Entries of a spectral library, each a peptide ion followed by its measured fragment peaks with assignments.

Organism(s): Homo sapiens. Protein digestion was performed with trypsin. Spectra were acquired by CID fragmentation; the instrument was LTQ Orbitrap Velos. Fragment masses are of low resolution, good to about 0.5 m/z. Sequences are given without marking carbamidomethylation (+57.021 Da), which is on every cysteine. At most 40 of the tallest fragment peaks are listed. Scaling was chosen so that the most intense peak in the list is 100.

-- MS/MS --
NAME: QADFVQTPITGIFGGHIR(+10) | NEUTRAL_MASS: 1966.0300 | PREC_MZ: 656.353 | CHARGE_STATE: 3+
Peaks
moz=417.14 | intensity=25
moz=444.31 | intensity=14
moz=445.14 | intensity=32 | annotation=b4-NH3
moz=484.05 | intensity=14
moz=492.29 | intensity=20 | annotation=y4
moz=516.18 | intensity=22
moz=543.24 | intensity=15 | annotation=b5-H2O
moz=544.22 | intensity=18 | annotation=b5-NH3
moz=549.23 | intensity=55 | annotation=y5
moz=562.37 | intensity=16
moz=577.69 | intensity=16
moz=589.50 | intensity=91 | annotation=y11^2
moz=621.42 | intensity=16
moz=629.57 | intensity=18
moz=671.25 | intensity=21 | annotation=b6-H2O
moz=686.11 | intensity=26
moz=687.00 | intensity=17
moz=694.69 | intensity=52
moz=695.47 | intensity=96
moz=696.35 | intensity=100 | annotation=y6
moz=697.36 | intensity=22 | annotation=y6+i
moz=703.99 | intensity=60 | annotation=y13^2
moz=705.00 | intensity=16
moz=744.58 | intensity=31
moz=753.61 | intensity=62 | annotation=y14^2
moz=754.39 | intensity=29
moz=768.36 | intensity=29
moz=772.36 | intensity=27 | annotation=b7-H2O
moz=773.30 | intensity=16
moz=803.40 | intensity=17
moz=809.41 | intensity=17 | annotation=y7
moz=826.73 | intensity=17
moz=852.69 | intensity=17
moz=866.45 | intensity=40 | annotation=y8
moz=867.45 | intensity=17 | annotation=y8+i
moz=881.44 | intensity=23
moz=884.66 | intensity=35 | annotation=y16^2
moz=967.43 | intensity=36 | annotation=y9
moz=968.39 | intensity=18 | annotation=y9+i
moz=982.40 | intensity=15
P(correct): 0.99